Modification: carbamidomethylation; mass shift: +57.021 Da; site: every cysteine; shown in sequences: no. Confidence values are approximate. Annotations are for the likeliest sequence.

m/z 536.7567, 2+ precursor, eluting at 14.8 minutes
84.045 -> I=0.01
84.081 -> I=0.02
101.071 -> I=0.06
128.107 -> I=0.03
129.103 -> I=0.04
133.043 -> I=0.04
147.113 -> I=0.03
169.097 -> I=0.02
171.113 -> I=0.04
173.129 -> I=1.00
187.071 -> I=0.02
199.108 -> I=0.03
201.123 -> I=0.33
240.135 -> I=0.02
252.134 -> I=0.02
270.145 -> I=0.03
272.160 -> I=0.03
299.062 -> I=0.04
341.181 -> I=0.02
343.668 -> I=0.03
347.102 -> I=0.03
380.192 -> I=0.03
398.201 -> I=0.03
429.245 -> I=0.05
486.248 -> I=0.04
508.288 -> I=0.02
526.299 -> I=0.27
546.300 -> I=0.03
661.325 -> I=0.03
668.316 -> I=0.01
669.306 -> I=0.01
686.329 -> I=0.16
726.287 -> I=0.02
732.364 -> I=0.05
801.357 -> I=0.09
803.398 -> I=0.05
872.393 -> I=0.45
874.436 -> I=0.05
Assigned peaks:
147.113	y1
429.245	y4
526.299	y5
686.329	y6
343.668	y6^2+
801.357	y7
872.393	y8
201.123	b2
272.160	b3
129.103	y1-H2O
669.306	y6-NH3
173.129	a2
171.113	internal VA
187.071	internal AD
252.134	internal PPG
347.102	internal ADC
380.192	internal PPGQ
84.045	imm(Q-NH3)
84.081	imm(K-NH3)
101.071	imm(Q)
133.043	imm(C(cam))
Plausible peptides:
- TVADCPPGQK: very strong
PTMs: only the fixed ones; Chemical formula: C44H73N13O16S; Precursor error: -2.8 ppm; Order taken from the database: T1-V2, P7-Q9

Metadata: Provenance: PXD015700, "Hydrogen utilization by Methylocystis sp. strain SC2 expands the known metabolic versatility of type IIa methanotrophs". Sample origin: Methylocystis hydrogenophila. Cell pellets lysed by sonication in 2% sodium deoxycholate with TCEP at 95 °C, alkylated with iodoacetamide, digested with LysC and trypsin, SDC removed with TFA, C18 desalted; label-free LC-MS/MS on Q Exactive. Sample details: strain: SC2; material: cells. For digestion, trypsin was used. The data come from Q Exactive.